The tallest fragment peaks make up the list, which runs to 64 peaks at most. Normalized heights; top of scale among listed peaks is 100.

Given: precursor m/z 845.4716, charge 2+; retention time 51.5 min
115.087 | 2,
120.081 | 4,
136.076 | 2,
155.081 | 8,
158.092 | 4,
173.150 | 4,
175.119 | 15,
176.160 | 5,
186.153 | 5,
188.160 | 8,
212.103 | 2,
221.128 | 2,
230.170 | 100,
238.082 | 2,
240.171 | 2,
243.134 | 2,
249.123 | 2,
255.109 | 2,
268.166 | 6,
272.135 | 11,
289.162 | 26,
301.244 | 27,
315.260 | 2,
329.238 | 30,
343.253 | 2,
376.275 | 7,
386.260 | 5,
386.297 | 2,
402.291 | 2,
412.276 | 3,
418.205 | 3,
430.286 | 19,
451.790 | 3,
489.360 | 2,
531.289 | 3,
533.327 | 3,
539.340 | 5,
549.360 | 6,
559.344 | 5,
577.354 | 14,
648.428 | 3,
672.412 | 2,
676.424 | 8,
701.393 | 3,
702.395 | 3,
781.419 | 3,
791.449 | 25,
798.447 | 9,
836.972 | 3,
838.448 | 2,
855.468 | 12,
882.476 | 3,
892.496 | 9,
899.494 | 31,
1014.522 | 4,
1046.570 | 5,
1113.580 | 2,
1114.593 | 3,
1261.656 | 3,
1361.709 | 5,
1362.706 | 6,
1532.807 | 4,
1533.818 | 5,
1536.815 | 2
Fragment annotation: y1 at 175.119, y2 at 289.162, y3 at 418.205, y4 at 531.289, y6 at 701.393, y7 at 798.447, y8 at 899.494, y9 at 1014.522, y10 at 1113.580, y12 at 1361.709, b1 at 329.238, b2 at 430.286, b3 at 577.354, b4 at 676.424, b5 at 791.449, b6 at 892.496, b8 at 1046.570, y1-NH3 at 158.092, y2-NH3 at 272.135, y7-NH3 at 781.419, y8-NH3 at 882.476, b2-H2O at 412.276, b3-H2O at 559.344, a1 at 301.244, a2 at 402.291, a3 at 549.360, a4 at 648.428, internal PG at 155.081, internal TF-CO at 221.128, internal IE at 243.134, internal TF at 249.123, internal PGI at 268.166, immonium F at 120.081, tag ion at 230.170, y10 isotope at 1114.593, y12 isotope at 1362.706
Peptide matches:
1. [TMT6plex]-VTFVDTPGIIENR | 0.99
PTMs: a TMT 6/10/11-plex tag on the N-terminus; Error: -0.8 ppm; Bonds covered: 12 of 12; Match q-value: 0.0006; From protein: Sarcalumenin (Srl, Q7TQ48); Species: Mus musculus; Precursor neutral mass: 1688.929 Da; Order not fixed by the main ion series: none

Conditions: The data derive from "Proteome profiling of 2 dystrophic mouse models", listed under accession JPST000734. Organism(s): Mus musculus. Sample conditions: strain: C57BL/6 background; material: tibialis anterior muscle; health: mixed: healthy and Duchenne muscular dystrophy models; multiplexed genotypes: wild type, mdx, mdx52 (3 mice each); fraction: IEF fraction 53. Proteolytic enzyme: trypsin. Precursors were fragmented using HCD; instrument: Q Exactive.